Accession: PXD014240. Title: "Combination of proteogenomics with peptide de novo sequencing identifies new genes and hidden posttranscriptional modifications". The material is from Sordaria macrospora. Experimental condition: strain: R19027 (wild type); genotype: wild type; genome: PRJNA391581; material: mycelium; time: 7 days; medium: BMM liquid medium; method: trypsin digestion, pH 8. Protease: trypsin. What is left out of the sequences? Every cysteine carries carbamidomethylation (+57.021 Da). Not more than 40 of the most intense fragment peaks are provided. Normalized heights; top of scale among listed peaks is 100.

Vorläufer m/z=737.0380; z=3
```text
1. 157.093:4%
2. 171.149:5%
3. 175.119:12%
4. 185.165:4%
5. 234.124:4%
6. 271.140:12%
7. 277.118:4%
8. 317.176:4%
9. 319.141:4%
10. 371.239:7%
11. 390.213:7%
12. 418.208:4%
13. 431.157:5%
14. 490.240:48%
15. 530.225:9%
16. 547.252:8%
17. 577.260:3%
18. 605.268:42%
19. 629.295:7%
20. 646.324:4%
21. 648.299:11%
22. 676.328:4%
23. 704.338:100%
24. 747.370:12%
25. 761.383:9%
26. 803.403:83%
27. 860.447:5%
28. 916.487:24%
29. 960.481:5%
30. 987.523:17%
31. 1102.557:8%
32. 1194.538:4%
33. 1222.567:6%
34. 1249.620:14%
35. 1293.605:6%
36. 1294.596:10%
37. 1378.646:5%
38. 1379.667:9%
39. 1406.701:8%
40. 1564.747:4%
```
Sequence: VGNFEVGKEFDALVVDWER (firm)
Modified residues: none | Molecular formula: C101H149N25O31 | Calculated mass: 2208.0851 Da | Precursor error: +3.2 ppm | Matched intensity: 82% | Cleavages seen: 14 of 18 | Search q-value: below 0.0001 | Order not fixed by the main ion series: V1-N3, G7-K8, W17-E18
Annotated peaks: y5 (704.338), y6 (803.403), y3 (490.240), y4 (605.268), y7 (916.487), y8 (987.523), y10 (1249.620), b3 (271.140), y1 (175.119), b5-NH3 (530.225), y9 (1102.557), b13 (1406.701), b5 (547.252), b6-NH3 (629.295), a4 (390.213), b12 (1293.605), b11 (1222.567), y11 (1378.646), b9 (960.481), internal-DWE (431.157), internal-FE (277.118), b6 (646.324), b4 (418.208), internal-GNF (319.141)